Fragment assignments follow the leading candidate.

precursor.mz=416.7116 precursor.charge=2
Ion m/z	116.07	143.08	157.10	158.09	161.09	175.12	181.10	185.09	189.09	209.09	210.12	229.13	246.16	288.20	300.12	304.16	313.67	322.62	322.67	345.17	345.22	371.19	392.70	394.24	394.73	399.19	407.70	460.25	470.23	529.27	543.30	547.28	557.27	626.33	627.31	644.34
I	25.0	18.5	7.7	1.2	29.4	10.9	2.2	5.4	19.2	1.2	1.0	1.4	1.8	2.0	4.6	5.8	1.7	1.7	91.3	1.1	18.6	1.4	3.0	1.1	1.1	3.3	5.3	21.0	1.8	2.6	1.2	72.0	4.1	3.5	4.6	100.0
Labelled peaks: {"y1 +R": 175.12, "y2 +A": 246.16, "y3 +V": 345.22, "y4 +D": 460.25, "y5 +S": 547.28, "y6 +P": 644.34, "y6^2": 322.67, "b2 +ST": 189.09, "y1-NH3": 158.09, "y2-NH3": 229.13, "y5-H2O": 529.27, "y6-H2O": 626.33, "y6-NH3": 627.31, "y6-H2O^2": 313.67, "a2": 161.09, "precursor-H2O^2": 407.70, "internal-PS-CO": 157.10, "internal-PS": 185.09, "internal-PSD": 300.12, "internal-PSDV": 399.19, "internal-PSDVA": 470.23}
Plausible peptides:
1. STPSDVAR (prob. 0.99)
Mods: none; Elemental formula: C33H57N11O14; Theoretical neutral mass: 831.4086 Da; Precursor mass error: +0.0 ppm; Explained intensity: 85%; Bond coverage: 6 of 7; Protein match: Phosphoenolpyruvate carboxykinase [GTP] (pckG, B2URF0); Species: Akkermansia muciniphila; Stretches of unproven order: S1-T2

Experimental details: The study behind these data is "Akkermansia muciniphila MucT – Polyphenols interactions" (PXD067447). Sample species: Akkermansia muciniphila ATCC BAA-835. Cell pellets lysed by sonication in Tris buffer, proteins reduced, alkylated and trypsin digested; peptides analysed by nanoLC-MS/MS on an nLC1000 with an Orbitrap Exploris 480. Conditions of this sample: strain: MucT (ATCC BAA-835); material: cells; medium: basal medium; treatment: vehicle control; time: 21 h. Cleavage enzyme: trypsin. Measured on Orbitrap Exploris 480 (HCD).